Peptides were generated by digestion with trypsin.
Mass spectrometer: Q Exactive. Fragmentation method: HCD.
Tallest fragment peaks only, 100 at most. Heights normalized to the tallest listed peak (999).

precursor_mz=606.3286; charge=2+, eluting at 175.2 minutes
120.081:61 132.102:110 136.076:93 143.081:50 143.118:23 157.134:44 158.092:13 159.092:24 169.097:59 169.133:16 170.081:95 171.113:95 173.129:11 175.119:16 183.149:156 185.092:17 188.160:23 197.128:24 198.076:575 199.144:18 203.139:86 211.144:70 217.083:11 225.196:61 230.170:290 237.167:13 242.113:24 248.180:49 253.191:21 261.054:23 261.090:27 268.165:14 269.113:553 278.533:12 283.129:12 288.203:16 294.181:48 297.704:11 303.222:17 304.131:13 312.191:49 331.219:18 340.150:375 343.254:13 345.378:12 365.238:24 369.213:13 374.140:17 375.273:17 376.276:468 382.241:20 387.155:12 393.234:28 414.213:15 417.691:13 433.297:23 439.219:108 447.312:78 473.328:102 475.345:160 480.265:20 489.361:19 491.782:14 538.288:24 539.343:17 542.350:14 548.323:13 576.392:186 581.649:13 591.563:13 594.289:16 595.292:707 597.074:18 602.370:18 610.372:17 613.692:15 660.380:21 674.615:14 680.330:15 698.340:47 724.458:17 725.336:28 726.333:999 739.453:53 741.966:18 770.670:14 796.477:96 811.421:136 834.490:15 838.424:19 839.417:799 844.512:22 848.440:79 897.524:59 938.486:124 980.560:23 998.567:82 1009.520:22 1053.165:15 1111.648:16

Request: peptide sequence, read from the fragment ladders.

At charge 2+, a precursor m/z of 606.3286 gives a neutral mass of 1210.643 Da.

b ions read from the N-terminal end; the starting point is a proton (1.007):
b1 393.234: +392.227 = Y with the terminal +229.16
b2 480.265: +87.031 = S
b3 595.292: +115.027 = D
b4 726.333: +131.041 = M
b5 839.417: +113.084 = L/I
b6 938.486: +99.069 = V
b7 1009.520: +71.034 = A
Gap from the last b ion to MH+ - H2O: 184.12 = a gap consistent with A + L/I

That gives (+229.16)-YSDMLVA{184.12}; these steps do not settle the rest. Read L as L or I.

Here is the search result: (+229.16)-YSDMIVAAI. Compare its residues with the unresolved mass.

184.12: AI, 184.121 by calculation
The whole peptide comes to 1210.647 Da, against 1210.643 measured.

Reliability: 0.99
Fragment annotation:
132.10 y1 +I
203.14 y2 +A
393.23 b1 +(+229.16)-Y
480.27 b2 +S
595.29 b3 +D
726.33 b4 +M
839.42 b5 +I
938.49 b6 +V
1009.52 b7 +A
365.24 a1
698.34 a4
811.42 a5
136.08 imm(Y)
230.17 cleaved tag